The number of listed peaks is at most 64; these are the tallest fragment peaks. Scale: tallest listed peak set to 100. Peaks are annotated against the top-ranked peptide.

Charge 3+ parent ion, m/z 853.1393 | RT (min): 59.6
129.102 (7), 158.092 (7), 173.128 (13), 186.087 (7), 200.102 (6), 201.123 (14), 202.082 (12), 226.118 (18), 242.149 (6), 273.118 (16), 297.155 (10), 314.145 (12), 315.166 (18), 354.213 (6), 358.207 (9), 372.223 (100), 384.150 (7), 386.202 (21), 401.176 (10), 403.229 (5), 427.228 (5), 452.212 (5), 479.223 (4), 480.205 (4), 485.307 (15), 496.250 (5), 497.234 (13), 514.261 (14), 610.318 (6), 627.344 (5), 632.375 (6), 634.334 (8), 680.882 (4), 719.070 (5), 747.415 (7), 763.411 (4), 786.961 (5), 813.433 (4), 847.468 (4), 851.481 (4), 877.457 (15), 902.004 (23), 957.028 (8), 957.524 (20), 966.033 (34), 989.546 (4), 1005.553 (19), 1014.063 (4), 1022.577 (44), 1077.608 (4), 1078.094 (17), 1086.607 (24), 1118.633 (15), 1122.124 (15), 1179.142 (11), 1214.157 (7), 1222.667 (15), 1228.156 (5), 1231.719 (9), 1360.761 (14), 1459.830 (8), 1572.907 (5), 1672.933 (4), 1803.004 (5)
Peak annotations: y3 (372.223), y4 (485.307), y5 (632.375), y6 (763.411), y7 (877.457), y8 (1005.553), y9 (1118.633), y10 (1231.719), y11 (1360.761), y11²⁺ (680.882), y12 (1459.830), y13 (1572.907), y13²⁺ (786.961), y14²⁺ (851.481), y15 (1803.004), y15²⁺ (902.004), y16²⁺ (966.033), y17²⁺ (1022.577), y18²⁺ (1086.607), y19²⁺ (1122.124), y20²⁺ (1179.142), y21²⁺ (1222.667), b2 (201.123), b3 (315.166), b4 (386.202), b5 (514.261), b6 (627.344), y1-H2O (129.102), y3-H2O (354.213), y16-H2O²⁺ (957.028), y16-NH3²⁺ (957.524), y17-NH3²⁺ (1014.063), y18-H2O²⁺ (1077.608), y18-NH3²⁺ (1078.094), y21-NH3²⁺ (1214.157), b3-H2O (297.155), b5-H2O (496.250), b5-NH3 (497.234), b6-NH3 (610.318), a2 (173.128), a4 (358.207), prec-NH3³⁺ (847.468), int NA-CO (158.092), int NA (186.087), int AQ (200.102), int SN (202.082), int PQ (226.118), int QL (242.149), int SNA (273.118), int NAQ (314.145), int SNAQ (401.176), int NAQL (427.228)
Candidates, best first:
#1 ISNAQLQTELVEILKNMFLPQK (prob. 0.99)
Modified residues: none; Theoretical neutral mass: 2556.3985 Da; Precursor error: -1.0 ppm; Share of listed intensity explained: 92%; Cleavages seen: 19 of 21; Protein: Cullin-5 (CUL5, Q93034); Position in protein: 729-750; Observed mass: 2556.396 Da; Order not fixed by the main ion series: P20-K22

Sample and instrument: The sample comes from Homo sapiens. Digestion enzyme: trypsin. The experiment used HCD for fragmentation.